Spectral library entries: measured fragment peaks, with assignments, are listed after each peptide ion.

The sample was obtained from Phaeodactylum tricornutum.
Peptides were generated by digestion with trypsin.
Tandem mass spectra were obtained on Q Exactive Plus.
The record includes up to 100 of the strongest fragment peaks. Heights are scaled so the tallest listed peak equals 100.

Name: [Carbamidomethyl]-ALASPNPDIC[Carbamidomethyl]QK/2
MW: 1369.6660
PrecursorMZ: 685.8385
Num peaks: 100
101.071 55 a1
102.055 11
110.072 19
112.087 5
113.071 4
115.086 3
120.081 17
129.066 5 b1
129.102 59 y1-H2O
130.085 13 y1-NH3
131.081 3
133.042 3 immonium C(cam)
136.076 24
141.102 5
143.117 9
147.113 23 y1
155.081 3
157.133 4
158.092 8
159.075 13
167.092 4
169.096 5
169.132 5
171.112 14
175.119 35
181.096 17
183.074 3
183.111 5
185.091 10
185.127 3
187.143 9
195.075 12
196.107 4
197.128 9
199.106 14
201.122 14
212.103 17
213.086 4
214.155 100 a2
215.137 5
226.117 13
228.133 5
229.118 43
230.118 3
232.139 4
234.144 8
242.150 46 b2
243.131 5
244.164 3
245.075 14
254.149 3 int LAS-H2O
270.107 4
272.162 3 int LAS
294.180 4
297.154 4
312.191 3
313.187 19 b3
315.165 5
332.159 3
358.160 52
362.201 5
370.169 4 int ASPN
399.193 5
404.195 4
416.226 38
417.222 10
435.201 17 y3
443.248 4
445.258 5
457.228 5
471.244 4
496.182 4
527.253 9
529.761 4
544.276 12
548.282 15 y4
572.242 13
600.244 17
614.252 5
620.832 4
655.323 16
672.343 15
760.368 25 y6
782.392 5
783.362 14
800.397 40
808.416 4
854.416 3
855.414 4
899.469 27
901.464 4
926.460 4
971.461 23 y8
987.469 14
1012.536 10
1055.504 4
1057.512 4
1058.514 24
1129.510 13
1171.604 5
ID confidence: good, 90%

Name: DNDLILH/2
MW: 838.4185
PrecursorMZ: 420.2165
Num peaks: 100
87.056 3 immonium N
87.100 2
88.040 29 a1
98.024 2
101.071 2
102.055 2
110.071 25 immonium H
112.087 1
115.050 2
115.087 1
120.081 34
124.039 1
129.102 5
130.086 2
133.060 2
136.075 3
141.065 1
142.061 1
143.045 5
143.118 3
147.113 2
149.023 1
156.076 100 y1
158.092 2
159.076 2
166.061 2
167.045 2
169.133 4
170.056 3
173.128 1
175.119 9
177.101 2
183.149 1
184.071 1
185.055 18
187.071 1
195.040 10
197.128 5
199.180 4 int LI-CO
201.123 7 int DL-CO
202.082 6 a2
205.096 3
212.066 8 b2-H2O
213.050 11 b2-NH3
223.156 2
227.175 3 int LI
229.118 9 int DL
230.077 14 b2
234.123 1
238.081 4
251.149 10 y2-H2O
258.143 3
268.057 2
269.160 44 y2
281.662 1
293.039 2
298.140 1
308.124 1
309.161 4
310.066 5
328.077 8 b3-NH3
335.133 2
342.201 8 int DLI
345.103 9 b3
345.677 2
347.206 1
353.143 3
359.238 3
364.234 1 y3-H2O
365.703 2
377.143 4
382.244 21 y3
392.227 1
395.155 11
402.698 1
413.166 10
425.261 1
439.216 1
441.162 2 b4-NH3
448.218 2
455.284 1 int DLIL
463.226 1
463.763 3
472.324 1
480.256 5
495.328 6 y4
508.240 2
555.360 3
556.318 1
562.320 1
575.316 1
610.362 6
611.357 1
617.312 6
689.360 1
707.368 1 y6-NH3
717.357 1
730.396 4
829.460 1
926.517 2
ID confidence: firm, 98%

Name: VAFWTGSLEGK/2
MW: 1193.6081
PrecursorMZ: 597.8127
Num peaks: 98
84.045 6 immonium E-H2O
84.081 9 immonium K-NH3
86.097 43 immonium L/I
87.056 2
101.071 4
102.055 4 immonium E
110.072 5
115.087 1
120.081 100 immonium F
129.102 16 y1-H2O
130.065 11
130.086 4 y1-NH3
132.081 4
136.076 9
141.102 2
143.118 36 a2
147.113 8 y1
155.082 2
157.134 5
158.093 1
159.091 23 immonium W
169.133 2
170.060 1
171.113 36 b2
173.128 6 int SL-CO
175.087 18
175.119 6
183.113 1 int SL-H2O
185.129 3
186.124 6 y2-H2O
187.087 5
187.107 2 y2-NH3
187.143 2
191.118 5 int AF-CO
197.129 2
199.180 2
200.140 2
201.123 6 int SL
204.134 19 y2
213.087 1
215.139 2 int LE-CO
219.113 3 int AF
226.119 1
226.155 2
228.098 2 int TGS-H2O
228.135 1
229.118 2
230.078 3
233.165 2
240.133 4
243.132 3 int LE
244.165 6
246.107 3 int TGS
254.149 1
258.144 1 y5-H2O++
260.196 2
272.160 1
273.159 7
288.135 2 int WT
306.160 14 int FW-CO
313.187 1
315.166 9 y3-H2O
318.181 6 b3
331.199 1
333.177 11 y3
334.154 8 int FW
337.181 2 y7-H2O++
341.183 3
359.192 2 int TGSL
372.192 2
387.190 1 int GSLE
430.713 2 y8-NH3++
439.224 2 y8++
446.261 6 y4
460.241 1
470.224 3
476.261 1
488.233 5
500.254 1
503.753 2 y9-H2O++
504.259 2 b4
521.274 1
533.294 5 y5
545.267 2
572.307 2 y6-H2O
590.314 22 y6
629.299 1
656.313 1
673.350 4 y7-H2O
674.317 3
691.361 45 y7
811.462 2
859.433 4 y8-H2O
860.411 2 y8-NH3
877.440 24 y8
1006.489 2 y9-H2O
1024.508 12 y9
1095.544 6 y10
ID confidence: firm, 99%

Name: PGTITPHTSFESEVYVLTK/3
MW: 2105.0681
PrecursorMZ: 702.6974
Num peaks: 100
147.112 77 y1
155.081 96 b2
159.076 12 int GT
159.092 15
166.061 14
169.133 14
173.092 10
173.129 13
175.119 39
183.149 17
185.165 14 int VL-CO
187.108 10
187.144 26 int TI-CO
191.117 10
197.128 16 int TI-H2O
201.123 16
207.126 16
210.124 11
211.144 10
212.102 17
213.159 15 int VL
215.138 37 int TI
217.082 16 int ES
228.134 21 a3
230.150 30 y2-H2O
235.119 80 int PH
235.144 17 int VY-CO
238.118 25 b3-H2O
239.115 14 int HT
244.166 10
248.160 100 y2
254.149 20
256.128 66 b3
263.138 20 int VY
316.152 11 int SEV
318.151 10
323.205 16
336.166 17 int TPH
338.693 23
339.202 11
341.218 22 a4
351.202 16 b4-H2O
352.688 30 b7++
361.243 76 y3
369.215 12 b4
373.209 12 int GTIT
394.207 18 b8-H2O++
403.211 16 b8++
428.718 17
437.724 19 b9-H2O++
452.249 30 b5-H2O
460.312 42 y4
470.260 22 b5
479.217 10
549.310 15 b6-H2O
550.300 13
567.316 16 b6
584.789 11 b11++
619.305 11 b12-H2O++
623.378 47 y5
628.301 11 b12++
674.814 11
683.816 37 b13-H2O++
686.371 13 b7-H2O
691.363 12
692.822 50 b13++
696.696 12 prec-H2O+++
699.313 14 int PHTSFE
722.446 30 y6
724.348 10
733.350 25 b14-H2O++
742.352 20 b14++
742.863 14
761.379 26 y13-H2O++
762.437 13
766.377 10
770.388 28 y13++
809.911 26 y14-H2O++
818.913 35 y14++
851.494 10 y7
869.436 10 y15++
915.409 11
938.521 39 y8
965.486 11
996.510 20 y18-NH3++
1005.030 12 y18++
1005.531 22 y18++ M+1
1014.473 14
1049.539 10 y9-H2O
1067.557 25 y9
1177.534 11
1179.554 11
1214.629 21 y10
1276.598 10
1301.655 39 y11
1384.657 20 b13
1385.679 18 y12-NH3
1402.706 30 y12
1483.738 12
1636.851 13
ID confidence: firm, 99%